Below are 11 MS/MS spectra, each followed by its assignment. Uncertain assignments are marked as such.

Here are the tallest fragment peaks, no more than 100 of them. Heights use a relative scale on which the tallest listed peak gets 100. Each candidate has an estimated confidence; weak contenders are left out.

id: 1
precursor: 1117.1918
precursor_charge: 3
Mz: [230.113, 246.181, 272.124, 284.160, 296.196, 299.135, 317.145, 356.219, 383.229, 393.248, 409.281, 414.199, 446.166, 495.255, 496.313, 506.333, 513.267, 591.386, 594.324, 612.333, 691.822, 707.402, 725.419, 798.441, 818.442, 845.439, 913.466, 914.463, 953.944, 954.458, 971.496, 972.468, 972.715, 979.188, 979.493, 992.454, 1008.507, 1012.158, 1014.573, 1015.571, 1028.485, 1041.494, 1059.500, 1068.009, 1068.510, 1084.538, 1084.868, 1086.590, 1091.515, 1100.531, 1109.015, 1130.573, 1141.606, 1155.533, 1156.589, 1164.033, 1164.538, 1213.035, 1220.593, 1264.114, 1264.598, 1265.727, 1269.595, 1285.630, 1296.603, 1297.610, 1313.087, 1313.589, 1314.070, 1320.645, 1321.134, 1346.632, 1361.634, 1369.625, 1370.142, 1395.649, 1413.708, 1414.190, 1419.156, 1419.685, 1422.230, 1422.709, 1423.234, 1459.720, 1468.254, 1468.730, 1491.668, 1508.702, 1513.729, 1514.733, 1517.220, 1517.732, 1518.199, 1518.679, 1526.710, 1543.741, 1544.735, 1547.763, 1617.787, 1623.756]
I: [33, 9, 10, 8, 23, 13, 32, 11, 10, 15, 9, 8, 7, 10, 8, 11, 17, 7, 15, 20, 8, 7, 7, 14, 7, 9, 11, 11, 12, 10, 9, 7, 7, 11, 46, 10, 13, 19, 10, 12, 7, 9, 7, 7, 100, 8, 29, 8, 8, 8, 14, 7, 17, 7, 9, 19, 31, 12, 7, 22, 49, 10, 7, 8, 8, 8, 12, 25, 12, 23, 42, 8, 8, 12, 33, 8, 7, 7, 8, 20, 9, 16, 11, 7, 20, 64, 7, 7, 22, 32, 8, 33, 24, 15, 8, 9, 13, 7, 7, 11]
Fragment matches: 246.181 is y2, 393.248 is y3, 506.333 is y4, 798.441 is y6, 913.466 is y7, 1028.485 is y8, 1156.589 is y9, 1285.630 is y10, 1213.035 is y20^2+, 1313.087 is y22^2+, 1369.625 is y23^2+, 1419.156 is y24^2+, 1517.220 is y26^2+, 230.113 is b3, 317.145 is b4, 414.199 is b5, 513.267 is b6, 612.333 is b7, 725.419 is b8, 1164.033 is y20-H3PO4^2+, 1320.645 is y23-H3PO4^2+, 1508.702 is y26-NH3^2+, 299.135 is b4-H2O, 495.255 is b6-H2O, 594.324 is b7-H2O, 707.402 is b8-H2O, 1084.538 is precursor-H3PO4^3+, 284.160 is int. SPV, 296.196 is int. PVV, 383.229 is int. SPVV, 409.281 is int. PVVI, 496.313 is int. PVVIS, 914.463 is y7 isotope, 1164.538 is y20-H3PO4^2+ isotope, 1313.589 is y22^2+ isotope, 1314.070 is y22^2+ 2nd isotope, 1321.134 is y23-H3PO4^2+ isotope, 1370.142 is y23^2+ isotope
Putative IDs: {"SAASPVVISIPERASES[Phospho]SSEEKDDYEIFVK": "25%", "SAASPVVISIPERAS[Phospho]ESSSEEKDDYEIFVK": "25%", "SAASPVVISIPERASESS[Phospho]SEEKDDYEIFVK": "25%", "SAASPVVISIPERASESSS[Phospho]EEKDDYEIFVK": "20%"}
Protein's organism: Mus musculus

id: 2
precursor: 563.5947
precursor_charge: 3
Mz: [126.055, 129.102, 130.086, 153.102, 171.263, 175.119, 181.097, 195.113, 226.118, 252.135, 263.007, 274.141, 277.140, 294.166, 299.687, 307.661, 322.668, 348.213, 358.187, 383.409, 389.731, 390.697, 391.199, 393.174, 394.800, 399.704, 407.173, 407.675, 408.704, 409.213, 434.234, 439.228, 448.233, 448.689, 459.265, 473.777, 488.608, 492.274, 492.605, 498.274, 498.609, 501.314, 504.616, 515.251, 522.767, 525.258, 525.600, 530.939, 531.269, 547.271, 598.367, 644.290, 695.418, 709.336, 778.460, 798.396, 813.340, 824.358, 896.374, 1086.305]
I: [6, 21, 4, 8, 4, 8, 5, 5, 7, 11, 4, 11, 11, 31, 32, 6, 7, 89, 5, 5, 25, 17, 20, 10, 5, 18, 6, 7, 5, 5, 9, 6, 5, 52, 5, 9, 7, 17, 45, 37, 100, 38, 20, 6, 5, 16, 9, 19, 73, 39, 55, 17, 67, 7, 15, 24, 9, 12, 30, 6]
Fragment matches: 175.119 is y1, 501.314 is y4, 598.367 is y5, 299.687 is y5^2+, 695.418 is y6, 348.213 is y6^2+, 522.767 is y9^2+, 294.166 is b2, 813.340 is b7, 407.173 is b7^2+, 778.460 is y7-H3PO4, 389.731 is y7-H3PO4^2+, 473.777 is y9-H3PO4^2+, 277.140 is b2-NH3, 547.271 is b5-H3PO4, 274.141 is b5-H3PO4^2+, 322.668 is b6-H3PO4^2+, 358.187 is b7-H3PO4^2+, 896.374 is b8-H3PO4, 448.689 is b8-H3PO4^2+, 530.939 is precursor-H3PO4^3+, 195.113 is int. PP
Putative IDs: {"HRPSS[Phospho]PAT[Phospho]PPPKTR": "80%", "HRPS[Phospho]SPAT[Phospho]PPPKTR": "15%"}
Protein's organism: Mus musculus

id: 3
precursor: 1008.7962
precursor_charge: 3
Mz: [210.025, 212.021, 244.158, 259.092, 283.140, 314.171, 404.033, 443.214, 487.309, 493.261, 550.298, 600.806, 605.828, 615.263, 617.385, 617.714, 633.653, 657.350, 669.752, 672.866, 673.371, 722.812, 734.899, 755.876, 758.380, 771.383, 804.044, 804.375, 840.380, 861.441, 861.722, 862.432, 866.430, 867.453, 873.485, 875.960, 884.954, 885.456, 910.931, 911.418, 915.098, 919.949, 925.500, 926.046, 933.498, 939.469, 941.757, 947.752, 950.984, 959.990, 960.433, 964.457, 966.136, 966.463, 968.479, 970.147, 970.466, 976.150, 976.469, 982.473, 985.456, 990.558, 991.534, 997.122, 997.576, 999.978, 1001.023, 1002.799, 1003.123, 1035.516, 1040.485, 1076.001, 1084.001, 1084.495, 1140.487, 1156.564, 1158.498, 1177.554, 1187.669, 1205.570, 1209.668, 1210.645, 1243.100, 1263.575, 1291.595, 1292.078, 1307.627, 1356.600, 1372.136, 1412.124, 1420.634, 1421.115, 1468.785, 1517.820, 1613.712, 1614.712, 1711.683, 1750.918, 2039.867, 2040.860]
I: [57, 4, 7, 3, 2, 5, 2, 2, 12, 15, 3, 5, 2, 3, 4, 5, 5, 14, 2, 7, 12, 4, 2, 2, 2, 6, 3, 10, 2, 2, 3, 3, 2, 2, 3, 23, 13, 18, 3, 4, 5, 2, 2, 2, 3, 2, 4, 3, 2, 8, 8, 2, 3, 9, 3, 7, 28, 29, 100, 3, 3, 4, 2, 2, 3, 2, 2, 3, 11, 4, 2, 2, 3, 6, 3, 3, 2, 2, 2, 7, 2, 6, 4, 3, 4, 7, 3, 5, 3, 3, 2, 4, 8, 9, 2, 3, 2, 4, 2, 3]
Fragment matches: none
Putative IDs: no peptide assigned

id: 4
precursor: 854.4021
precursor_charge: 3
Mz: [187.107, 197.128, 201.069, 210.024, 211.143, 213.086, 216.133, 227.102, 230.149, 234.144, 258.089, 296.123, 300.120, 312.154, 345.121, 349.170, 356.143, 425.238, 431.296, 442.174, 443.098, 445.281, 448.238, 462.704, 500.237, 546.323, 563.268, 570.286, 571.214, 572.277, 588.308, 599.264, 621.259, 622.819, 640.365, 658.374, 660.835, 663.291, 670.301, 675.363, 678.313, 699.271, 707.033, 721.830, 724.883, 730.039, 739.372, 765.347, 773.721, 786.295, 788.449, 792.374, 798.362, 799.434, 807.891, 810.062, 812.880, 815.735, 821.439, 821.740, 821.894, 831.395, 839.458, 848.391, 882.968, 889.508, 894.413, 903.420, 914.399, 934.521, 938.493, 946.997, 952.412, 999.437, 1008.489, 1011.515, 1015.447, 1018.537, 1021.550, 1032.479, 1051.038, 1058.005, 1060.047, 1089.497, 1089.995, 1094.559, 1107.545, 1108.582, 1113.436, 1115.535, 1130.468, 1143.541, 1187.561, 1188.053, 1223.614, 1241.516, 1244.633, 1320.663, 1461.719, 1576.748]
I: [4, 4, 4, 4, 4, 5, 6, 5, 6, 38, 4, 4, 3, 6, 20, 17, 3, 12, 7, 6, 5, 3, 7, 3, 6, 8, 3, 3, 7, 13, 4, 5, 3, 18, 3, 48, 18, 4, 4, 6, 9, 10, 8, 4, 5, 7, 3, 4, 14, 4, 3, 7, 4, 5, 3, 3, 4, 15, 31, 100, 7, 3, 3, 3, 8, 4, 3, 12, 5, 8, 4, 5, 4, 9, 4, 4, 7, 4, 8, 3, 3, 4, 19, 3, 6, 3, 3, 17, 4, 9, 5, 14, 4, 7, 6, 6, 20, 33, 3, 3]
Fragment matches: 234.144 is y2, 349.170 is y3, 448.238 is y4, 658.374 is y6, 821.439 is y7, 934.521 is y8, 1021.550 is y9, 1108.582 is y10, 1223.614 is y11, 1320.663 is y12, 660.835 is y12^2+, 724.883 is y13^2+, 839.458 is y15^2+, 882.968 is y16^2+, 946.997 is y17^2+, 1011.515 is y18^2+, 1060.047 is y19^2+, 1143.541 is y20^2+, 443.098 is b4, 1241.516 is b11, 621.259 is b11^2+, 952.412 is b17^2+, 216.133 is y2-H2O, 640.365 is y6-H2O, 938.493 is y17-NH3^2+, 1051.038 is y19-H2O^2+, 1094.559 is y20-H3PO4^2+, 258.089 is b3-H2O, 345.121 is b4-H3PO4, 442.174 is b5-H3PO4, 571.214 is b6-H3PO4, 699.271 is b7-H3PO4, 914.399 is b9-H3PO4, 1015.447 is b10-H3PO4, 572.277 is b11-H3PO4^2+, 678.313 is b13-H3PO4^2+, 721.830 is b14-H3PO4^2+, 765.347 is b15-H3PO4^2+, 821.894 is b16-H3PO4^2+, 903.420 is b17-H3PO4^2+, 1008.489 is b19-H3PO4^2+, 1115.535 is b21-H3PO4^2+, 821.740 is precursor-H3PO4^3+, 848.391 is precursor-H2O^3+, 211.143 is int. PL, 213.086 is int. PD, 227.102 is int. PE, 230.149 is int. KT, 300.120 is int. PDS, 425.238 is int. PLVD, 445.281 is int. SKTK, 500.237 is int. PDSSI, 570.286 is int. PEQSK, 663.291 is int. PDSSIY
Putative IDs: {"SGMS[Phospho]PEQSKTKPDSSIYPLVDSK": "75%", "S[Phospho]GMSPEQSKTKPDSSIYPLVDSK": "25%"}
Protein's organism: Mus musculus

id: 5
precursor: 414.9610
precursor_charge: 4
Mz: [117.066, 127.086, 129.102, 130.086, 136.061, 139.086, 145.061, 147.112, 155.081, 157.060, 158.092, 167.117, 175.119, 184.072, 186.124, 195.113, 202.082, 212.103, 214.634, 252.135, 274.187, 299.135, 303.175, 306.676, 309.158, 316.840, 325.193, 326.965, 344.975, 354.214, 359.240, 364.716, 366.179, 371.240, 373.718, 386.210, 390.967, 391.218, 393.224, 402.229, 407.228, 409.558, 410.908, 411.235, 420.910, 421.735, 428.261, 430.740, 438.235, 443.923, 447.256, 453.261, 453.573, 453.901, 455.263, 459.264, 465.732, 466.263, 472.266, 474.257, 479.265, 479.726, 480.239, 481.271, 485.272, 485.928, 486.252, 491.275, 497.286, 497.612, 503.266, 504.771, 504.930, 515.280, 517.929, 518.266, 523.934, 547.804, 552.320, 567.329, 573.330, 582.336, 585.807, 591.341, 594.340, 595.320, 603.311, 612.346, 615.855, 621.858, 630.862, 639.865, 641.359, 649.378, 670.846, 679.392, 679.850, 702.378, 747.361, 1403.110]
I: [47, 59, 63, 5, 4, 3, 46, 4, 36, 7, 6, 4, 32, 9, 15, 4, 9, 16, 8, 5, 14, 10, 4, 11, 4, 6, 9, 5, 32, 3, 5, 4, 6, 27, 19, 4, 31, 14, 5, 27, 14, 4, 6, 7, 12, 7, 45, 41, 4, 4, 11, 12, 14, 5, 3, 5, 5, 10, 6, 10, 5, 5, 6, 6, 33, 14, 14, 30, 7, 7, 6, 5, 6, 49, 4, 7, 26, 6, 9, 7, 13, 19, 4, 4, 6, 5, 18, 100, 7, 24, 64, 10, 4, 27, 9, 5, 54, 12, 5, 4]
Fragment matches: 175.119 is y1, 274.187 is y2, 371.240 is y3, 186.124 is y3^2+, 428.261 is y4, 214.634 is y4^2+, 612.346 is y6, 306.676 is y6^2+, 679.850 is y12^2+, 453.573 is y12^3+, 504.930 is y14^3+, 523.934 is y15^3+, 145.061 is b2, 202.082 is b3, 299.135 is b4, 158.092 is y1-NH3, 354.214 is y3-NH3, 411.235 is y4-NH3, 497.286 is y5-H2O, 594.340 is y6-H2O, 595.320 is y6-NH3, 582.336 is y11-H3PO4^2+, 630.862 is y12-H3PO4^2+, 670.846 is y12-H2O^2+, 679.392 is y13-H3PO4^2+, 184.072 is b3-H2O, 474.257 is b10-H3PO4^2+, 117.066 is a2, 127.086 is int. GP-CO, 155.081 is int. GP, 167.117 is int. PP-CO, 195.113 is int. PP, 212.103 is int. GGP, 252.135 is int. GPP, 309.158 is int. GGPP, 438.235 is int. PSGPV, 747.361 is int. PPKRST[Phospho], 453.901 is y12^3+ isotope
Putative IDs: {"SGGPPPKRST[Phospho]PSGPVR": "50%", "SGGPPPKRS[Phospho]TPSGPVR": "50%"}
Protein's organism: Mus musculus

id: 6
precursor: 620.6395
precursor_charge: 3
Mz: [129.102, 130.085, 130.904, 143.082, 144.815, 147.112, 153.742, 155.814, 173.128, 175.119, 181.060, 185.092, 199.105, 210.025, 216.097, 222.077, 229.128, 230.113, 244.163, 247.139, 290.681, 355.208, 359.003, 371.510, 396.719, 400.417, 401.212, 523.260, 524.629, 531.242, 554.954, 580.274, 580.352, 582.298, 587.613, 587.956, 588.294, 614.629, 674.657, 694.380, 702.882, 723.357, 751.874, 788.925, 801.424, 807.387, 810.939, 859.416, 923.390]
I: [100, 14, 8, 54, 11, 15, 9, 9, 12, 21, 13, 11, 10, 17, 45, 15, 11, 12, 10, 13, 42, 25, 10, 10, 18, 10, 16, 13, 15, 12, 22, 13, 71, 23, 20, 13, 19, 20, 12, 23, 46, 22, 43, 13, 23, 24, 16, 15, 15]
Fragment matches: none
Putative IDs: unassigned

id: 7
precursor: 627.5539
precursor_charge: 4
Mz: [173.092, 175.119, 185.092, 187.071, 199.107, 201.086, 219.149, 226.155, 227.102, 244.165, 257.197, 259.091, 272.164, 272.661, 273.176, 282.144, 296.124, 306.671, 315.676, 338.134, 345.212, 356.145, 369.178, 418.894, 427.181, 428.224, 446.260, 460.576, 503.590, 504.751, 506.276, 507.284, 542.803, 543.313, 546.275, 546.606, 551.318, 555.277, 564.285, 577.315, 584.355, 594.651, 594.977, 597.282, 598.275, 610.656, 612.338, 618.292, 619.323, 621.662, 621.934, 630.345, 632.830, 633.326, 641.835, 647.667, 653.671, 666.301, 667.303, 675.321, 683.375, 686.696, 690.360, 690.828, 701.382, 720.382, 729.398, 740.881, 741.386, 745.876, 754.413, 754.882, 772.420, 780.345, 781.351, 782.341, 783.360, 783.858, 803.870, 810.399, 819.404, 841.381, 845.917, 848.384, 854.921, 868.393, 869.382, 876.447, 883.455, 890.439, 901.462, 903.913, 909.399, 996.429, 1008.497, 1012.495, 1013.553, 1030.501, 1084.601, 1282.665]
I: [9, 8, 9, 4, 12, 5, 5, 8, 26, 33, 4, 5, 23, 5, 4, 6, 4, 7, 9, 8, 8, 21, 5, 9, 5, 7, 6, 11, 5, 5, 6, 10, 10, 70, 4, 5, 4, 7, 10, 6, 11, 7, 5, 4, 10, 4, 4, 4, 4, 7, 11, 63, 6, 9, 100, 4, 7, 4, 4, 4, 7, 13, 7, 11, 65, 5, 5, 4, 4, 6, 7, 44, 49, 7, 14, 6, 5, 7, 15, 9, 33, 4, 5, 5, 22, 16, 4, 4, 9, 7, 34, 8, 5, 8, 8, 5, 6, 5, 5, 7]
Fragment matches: 244.165 is y2, 345.212 is y3, 446.260 is y4, 543.313 is y5, 272.164 is y5^2+, 630.345 is y6, 315.676 is y6^2+, 701.382 is y7, 772.420 is y8, 901.462 is y9, 1030.501 is y10, 564.285 is y11^2+, 257.197 is b2, 1013.553 is b9, 507.284 is b9^2+, 1084.601 is b10, 542.803 is b10^2+, 690.828 is b12^2+, 803.870 is b14^2+, 868.393 is b15^2+, 903.913 is b16^2+, 226.155 is y2-H2O, 612.338 is y6-H2O, 306.671 is y6-H2O^2+, 683.375 is y7-H2O, 754.413 is y8-H2O, 883.455 is y9-H2O, 1012.495 is y10-H2O, 555.277 is y11-H2O^2+, 577.315 is b11-H3PO4^2+, 1282.665 is b12-H3PO4, 641.835 is b12-H3PO4^2+, 690.360 is b13-H3PO4^2+, 754.882 is b14-H3PO4^2+, 819.404 is b15-H3PO4^2+, 854.921 is b16-H3PO4^2+, 890.439 is b17-H3PO4^2+, 173.092 is int. EA-CO, 185.092 is int. SP, 199.107 is int. PT, 201.086 is int. EA, 227.102 is int. EP, 259.091 is int. EE, 338.134 is int. EPE-H2O, 356.145 is int. EPE, 427.181 is int. PEEA, 272.661 is y5^2+ isotope
Putative IDs: {"KKSSPKEEVAS[Phospho]EPEEAASPTTPK": "98%"}
Protein's organism: Mus musculus; Stretches of unproven order: S3-V9, S11-E12, P22-K23

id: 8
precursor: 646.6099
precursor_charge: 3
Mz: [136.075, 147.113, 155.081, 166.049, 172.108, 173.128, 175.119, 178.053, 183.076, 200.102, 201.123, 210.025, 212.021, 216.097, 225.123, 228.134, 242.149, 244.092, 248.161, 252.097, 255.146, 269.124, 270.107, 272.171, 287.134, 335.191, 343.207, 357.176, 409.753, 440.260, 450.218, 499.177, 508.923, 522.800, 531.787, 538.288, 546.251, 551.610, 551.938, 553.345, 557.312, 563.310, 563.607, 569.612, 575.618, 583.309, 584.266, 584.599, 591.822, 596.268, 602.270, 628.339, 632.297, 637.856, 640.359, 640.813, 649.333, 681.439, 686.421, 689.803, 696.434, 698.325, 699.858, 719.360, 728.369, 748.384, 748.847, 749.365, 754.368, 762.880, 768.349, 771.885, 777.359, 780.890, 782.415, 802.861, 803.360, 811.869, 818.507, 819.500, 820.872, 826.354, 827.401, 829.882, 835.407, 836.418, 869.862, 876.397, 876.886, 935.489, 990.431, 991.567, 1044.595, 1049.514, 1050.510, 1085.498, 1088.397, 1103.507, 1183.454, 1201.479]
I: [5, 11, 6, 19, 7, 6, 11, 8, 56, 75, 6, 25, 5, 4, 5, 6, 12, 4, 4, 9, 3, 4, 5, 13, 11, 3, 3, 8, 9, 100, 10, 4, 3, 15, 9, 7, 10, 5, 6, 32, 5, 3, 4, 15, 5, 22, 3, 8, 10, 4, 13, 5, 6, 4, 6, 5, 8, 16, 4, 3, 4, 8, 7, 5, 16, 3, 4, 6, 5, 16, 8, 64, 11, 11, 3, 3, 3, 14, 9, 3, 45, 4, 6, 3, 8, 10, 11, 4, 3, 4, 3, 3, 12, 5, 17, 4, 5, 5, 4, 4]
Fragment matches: 175.119 is y1, 272.171 is y2, 343.207 is y3, 172.108 is y3^2+, 440.260 is y4, 553.345 is y5, 681.439 is y6, 409.753 is y7^2+, 1044.595 is y9, 522.800 is y9^2+, 689.803 is y11^2+, 869.862 is y15^2+, 200.102 is b2, 287.134 is b3, 255.146 is y2-NH3, 557.312 is y10-H3PO4^2+, 640.813 is y11-H3PO4^2+, 698.325 is y12-H3PO4^2+, 748.847 is y13-H3PO4^2+, 777.359 is y14-H3PO4^2+, 820.872 is y15-H3PO4^2+, 183.076 is b2-NH3, 269.124 is b3-H2O, 270.107 is b3-NH3, 216.097 is int. QS
Putative IDs: {"AQSGTDS[Phospho]S[Phospho]PEHKIPAPR": "99%"}
Protein's organism: Mus musculus; Stretches of unproven order: A1-Q2, G4-D6, P9-E10

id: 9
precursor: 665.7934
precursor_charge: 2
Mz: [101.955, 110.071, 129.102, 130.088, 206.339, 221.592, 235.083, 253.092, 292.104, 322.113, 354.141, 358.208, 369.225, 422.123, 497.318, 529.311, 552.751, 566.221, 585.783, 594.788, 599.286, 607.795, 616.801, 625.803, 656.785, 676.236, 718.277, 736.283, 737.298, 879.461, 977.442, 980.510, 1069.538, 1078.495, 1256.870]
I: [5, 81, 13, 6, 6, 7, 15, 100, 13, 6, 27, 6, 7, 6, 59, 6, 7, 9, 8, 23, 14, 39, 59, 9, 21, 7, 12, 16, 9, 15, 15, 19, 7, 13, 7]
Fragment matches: none
Putative IDs: not identified

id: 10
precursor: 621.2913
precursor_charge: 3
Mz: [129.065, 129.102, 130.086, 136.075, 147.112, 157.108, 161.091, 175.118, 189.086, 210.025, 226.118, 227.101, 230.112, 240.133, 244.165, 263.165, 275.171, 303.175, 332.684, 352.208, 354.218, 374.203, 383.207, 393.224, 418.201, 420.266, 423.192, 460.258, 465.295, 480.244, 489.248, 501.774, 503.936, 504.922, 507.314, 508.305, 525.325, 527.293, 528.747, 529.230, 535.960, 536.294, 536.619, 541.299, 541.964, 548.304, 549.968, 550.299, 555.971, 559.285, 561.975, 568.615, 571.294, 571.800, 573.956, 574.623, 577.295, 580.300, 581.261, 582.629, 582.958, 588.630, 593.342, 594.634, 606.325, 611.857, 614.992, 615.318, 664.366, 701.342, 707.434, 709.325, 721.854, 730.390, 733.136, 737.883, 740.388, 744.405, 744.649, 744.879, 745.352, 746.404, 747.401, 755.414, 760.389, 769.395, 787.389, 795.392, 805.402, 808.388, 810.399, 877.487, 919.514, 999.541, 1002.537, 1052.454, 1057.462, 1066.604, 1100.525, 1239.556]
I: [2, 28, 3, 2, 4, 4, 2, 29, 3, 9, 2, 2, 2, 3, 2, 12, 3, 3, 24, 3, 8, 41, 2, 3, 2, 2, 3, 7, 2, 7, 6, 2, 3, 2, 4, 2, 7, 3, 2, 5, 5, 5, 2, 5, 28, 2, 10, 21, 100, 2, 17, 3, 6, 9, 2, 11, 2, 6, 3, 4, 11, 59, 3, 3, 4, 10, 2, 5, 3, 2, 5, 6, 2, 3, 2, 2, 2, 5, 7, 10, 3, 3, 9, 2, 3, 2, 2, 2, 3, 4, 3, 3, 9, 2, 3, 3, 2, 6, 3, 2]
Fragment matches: none
Putative IDs: none found

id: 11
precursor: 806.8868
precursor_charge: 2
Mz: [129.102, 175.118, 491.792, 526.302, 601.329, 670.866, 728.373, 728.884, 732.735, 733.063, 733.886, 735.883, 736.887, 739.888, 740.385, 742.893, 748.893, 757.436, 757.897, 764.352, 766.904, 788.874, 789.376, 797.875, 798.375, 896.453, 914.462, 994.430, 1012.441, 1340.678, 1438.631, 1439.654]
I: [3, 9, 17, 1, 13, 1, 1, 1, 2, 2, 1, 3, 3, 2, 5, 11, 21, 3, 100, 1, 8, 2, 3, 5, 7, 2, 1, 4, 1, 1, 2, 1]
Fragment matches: none
Putative IDs: none found

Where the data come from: The sample analysed here came from Mus musculus. These spectra were measured on Q Exactive Plus.